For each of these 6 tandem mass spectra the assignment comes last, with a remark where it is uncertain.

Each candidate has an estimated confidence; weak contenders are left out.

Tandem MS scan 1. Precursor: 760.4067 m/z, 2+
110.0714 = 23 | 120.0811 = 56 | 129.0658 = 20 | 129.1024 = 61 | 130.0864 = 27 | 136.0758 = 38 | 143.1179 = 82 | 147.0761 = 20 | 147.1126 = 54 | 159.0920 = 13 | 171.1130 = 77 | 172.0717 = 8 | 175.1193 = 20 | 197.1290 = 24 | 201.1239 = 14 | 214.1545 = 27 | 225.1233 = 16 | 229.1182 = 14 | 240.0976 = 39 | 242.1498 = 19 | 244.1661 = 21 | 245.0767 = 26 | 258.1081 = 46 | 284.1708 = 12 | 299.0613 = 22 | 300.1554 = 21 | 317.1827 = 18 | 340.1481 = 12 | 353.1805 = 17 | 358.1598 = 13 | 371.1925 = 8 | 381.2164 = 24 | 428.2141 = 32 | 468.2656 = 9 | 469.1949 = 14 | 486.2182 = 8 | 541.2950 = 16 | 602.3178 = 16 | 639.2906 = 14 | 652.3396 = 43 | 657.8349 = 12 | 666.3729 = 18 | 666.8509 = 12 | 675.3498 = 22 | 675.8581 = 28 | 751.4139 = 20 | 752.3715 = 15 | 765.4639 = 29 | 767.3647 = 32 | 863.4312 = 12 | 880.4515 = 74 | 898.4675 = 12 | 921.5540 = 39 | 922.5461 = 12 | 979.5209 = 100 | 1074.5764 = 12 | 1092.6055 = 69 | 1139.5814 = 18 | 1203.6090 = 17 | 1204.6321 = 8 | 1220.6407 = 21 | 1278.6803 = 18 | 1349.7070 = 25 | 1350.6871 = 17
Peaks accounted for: no ion series assigned
Possible identities: not identified

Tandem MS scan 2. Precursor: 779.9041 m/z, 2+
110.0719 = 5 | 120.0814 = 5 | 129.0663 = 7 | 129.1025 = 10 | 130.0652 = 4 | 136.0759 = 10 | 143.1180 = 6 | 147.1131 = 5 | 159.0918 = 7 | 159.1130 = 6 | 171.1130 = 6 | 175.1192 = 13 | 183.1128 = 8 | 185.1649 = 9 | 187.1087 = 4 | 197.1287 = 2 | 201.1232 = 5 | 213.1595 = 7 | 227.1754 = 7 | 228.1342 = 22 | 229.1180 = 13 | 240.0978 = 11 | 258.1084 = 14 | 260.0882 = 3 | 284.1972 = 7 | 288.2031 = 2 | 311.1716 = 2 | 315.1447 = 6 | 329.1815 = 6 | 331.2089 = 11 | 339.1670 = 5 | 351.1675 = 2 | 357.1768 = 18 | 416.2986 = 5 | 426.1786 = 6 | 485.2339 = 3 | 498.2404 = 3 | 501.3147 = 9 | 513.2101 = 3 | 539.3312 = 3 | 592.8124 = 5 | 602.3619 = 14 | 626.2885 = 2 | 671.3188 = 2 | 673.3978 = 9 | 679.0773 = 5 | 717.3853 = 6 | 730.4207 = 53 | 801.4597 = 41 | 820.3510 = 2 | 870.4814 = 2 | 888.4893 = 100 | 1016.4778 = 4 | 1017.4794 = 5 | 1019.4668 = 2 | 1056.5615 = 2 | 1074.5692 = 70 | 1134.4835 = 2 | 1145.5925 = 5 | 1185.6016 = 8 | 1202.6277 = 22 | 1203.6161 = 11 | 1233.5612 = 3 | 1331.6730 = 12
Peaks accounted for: no ion series assigned
Possible identities: unassigned

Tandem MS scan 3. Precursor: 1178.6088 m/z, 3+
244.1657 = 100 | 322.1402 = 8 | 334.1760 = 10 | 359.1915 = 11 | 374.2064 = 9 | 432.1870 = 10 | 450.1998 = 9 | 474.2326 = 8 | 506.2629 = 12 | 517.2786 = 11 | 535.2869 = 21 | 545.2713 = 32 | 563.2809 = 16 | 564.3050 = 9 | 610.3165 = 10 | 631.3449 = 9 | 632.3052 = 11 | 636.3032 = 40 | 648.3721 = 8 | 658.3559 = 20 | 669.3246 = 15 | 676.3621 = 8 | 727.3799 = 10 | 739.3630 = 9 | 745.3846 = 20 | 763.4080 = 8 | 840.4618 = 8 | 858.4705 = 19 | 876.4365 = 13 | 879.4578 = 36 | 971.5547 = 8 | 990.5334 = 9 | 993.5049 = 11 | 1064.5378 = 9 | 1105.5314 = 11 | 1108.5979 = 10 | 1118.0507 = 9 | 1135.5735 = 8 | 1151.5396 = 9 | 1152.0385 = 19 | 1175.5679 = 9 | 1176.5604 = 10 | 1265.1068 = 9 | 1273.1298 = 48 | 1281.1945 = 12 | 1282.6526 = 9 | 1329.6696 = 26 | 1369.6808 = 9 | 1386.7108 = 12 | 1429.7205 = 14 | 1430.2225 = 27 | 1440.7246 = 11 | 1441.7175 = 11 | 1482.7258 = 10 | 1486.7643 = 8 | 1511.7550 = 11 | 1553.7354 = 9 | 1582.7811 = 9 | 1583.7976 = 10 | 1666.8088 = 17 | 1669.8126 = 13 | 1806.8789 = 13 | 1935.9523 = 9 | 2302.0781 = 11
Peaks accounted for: no ion series assigned
Possible identities: unknown

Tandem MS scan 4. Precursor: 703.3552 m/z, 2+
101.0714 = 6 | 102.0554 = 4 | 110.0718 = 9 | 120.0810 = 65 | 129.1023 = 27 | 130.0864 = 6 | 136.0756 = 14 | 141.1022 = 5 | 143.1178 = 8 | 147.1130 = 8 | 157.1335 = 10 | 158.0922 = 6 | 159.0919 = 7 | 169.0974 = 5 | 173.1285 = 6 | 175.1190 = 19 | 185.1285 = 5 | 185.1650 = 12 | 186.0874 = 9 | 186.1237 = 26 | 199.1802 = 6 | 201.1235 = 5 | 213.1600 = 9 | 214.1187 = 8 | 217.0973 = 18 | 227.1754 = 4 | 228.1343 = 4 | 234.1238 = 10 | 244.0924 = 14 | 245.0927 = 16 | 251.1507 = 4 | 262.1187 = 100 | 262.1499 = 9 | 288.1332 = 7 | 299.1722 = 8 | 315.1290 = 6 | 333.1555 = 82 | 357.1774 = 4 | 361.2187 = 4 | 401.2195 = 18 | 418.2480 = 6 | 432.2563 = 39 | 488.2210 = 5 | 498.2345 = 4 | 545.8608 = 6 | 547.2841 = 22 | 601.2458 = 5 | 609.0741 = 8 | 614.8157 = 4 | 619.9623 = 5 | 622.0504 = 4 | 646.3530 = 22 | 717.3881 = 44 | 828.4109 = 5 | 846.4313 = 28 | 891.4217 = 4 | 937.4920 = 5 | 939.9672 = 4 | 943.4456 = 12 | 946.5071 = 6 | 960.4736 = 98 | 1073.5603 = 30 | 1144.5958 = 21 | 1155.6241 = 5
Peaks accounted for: no ion series assigned
Possible identities: no reliable match

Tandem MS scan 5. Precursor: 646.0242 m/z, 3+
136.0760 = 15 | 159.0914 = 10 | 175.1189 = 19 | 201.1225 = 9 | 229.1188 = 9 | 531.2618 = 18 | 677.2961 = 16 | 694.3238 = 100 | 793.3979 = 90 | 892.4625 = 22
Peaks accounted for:
136.0760 → Y immonium
159.0914 → W immonium
175.1189 → y1
201.1225 → b2
531.2618 → y4
677.2961 → y5-NH3
694.3238 → y5
793.3979 → y6
892.4625 → y7
Possible identities:
  LSLWTGLLSAVVYNQNR as its M+2 isotope (90%)
Chemical formula: C88H140N24O25; Backbone bonds with an ion: 6 of 16; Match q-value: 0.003

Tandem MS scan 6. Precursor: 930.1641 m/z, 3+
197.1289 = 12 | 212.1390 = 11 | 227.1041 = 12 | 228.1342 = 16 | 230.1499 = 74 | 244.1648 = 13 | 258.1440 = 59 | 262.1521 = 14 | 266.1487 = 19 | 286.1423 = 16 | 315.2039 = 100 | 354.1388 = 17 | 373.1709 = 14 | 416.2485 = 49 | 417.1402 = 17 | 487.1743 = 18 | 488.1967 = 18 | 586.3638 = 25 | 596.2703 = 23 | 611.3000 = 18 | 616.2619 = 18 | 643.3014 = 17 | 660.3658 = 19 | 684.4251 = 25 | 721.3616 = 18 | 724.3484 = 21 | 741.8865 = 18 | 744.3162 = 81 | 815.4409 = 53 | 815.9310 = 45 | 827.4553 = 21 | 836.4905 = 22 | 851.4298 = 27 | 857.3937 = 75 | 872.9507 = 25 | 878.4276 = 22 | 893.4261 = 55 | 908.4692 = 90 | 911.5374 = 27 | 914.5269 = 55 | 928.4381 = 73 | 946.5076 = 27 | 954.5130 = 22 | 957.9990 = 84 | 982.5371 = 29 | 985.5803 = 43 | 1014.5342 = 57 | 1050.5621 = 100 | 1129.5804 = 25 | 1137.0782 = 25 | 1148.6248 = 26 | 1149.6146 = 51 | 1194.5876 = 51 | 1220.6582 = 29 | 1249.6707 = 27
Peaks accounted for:
228.1342 → internal-IN
230.1499 → a2
258.1440 → b2
315.2039 → y3
373.1709 → b3
416.2485 → y4
487.1743 → internal-DDQQ
488.1967 → b4
586.3638 → y6
616.2619 → b5
744.3162 → b6
857.3937 → b7
914.5269 → y9
928.4381 → b8
985.5803 → y10
1148.6248 → y11
1194.5876 → b11-NH3
1249.6707 → y12
Possible identities:
  (cam)-SLDDQQIALAVINTTYASQIGLTPAK (70%)

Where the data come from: Protease used: trypsin. Fragmentation was carried out by HCD, with Q Exactive HF as the instrument.